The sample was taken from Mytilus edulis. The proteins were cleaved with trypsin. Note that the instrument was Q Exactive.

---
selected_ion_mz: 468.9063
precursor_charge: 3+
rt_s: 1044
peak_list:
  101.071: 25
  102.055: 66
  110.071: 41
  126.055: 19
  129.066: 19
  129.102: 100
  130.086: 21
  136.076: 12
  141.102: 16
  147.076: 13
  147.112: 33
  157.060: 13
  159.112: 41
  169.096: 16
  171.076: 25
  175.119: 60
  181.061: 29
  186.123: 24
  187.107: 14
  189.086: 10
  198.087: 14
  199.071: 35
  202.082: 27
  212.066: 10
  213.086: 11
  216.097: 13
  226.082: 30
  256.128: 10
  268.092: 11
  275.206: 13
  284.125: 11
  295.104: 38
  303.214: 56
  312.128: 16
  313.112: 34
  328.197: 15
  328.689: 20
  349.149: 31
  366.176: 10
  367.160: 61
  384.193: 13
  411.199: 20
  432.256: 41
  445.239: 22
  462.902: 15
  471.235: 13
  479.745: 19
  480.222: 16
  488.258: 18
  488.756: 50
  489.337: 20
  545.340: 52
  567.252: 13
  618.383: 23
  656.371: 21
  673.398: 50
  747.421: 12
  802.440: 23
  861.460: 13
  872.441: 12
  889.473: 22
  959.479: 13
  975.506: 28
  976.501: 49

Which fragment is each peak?
y1 +R (175.119) | y2 +K (303.214) | y3 +E (432.256) | y4 +I (545.340) | y5 +Q (673.398) | y6 +E (802.440) | y7 +S (889.473) | y7 2+ (445.239) | y8 +S (976.501) | y8 2+ (488.756) | b2 +QS (216.097) | y5-NH3 (656.371) | y5-H2O 2+ (328.197) | y5-NH3 2+ (328.689) | y7-NH3 (872.441) | y8-NH3 (959.479) | b2-H2O (198.087) | b2-NH3 (199.071) | b3-H2O (312.128) | b3-NH3 (313.112) | b4-H2O (411.199) | a1 (101.071) | precursor-H2O 3+ (462.902) | internal VS-CO (159.112) | internal VS-H2O (169.096) | internal VS (187.107) | internal SN (202.082) | immonium E (102.055)

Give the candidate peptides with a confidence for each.
#1 QSNVSSEQIEKR (99%)

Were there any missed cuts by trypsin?
Missed cleavage count: 1; located after K11.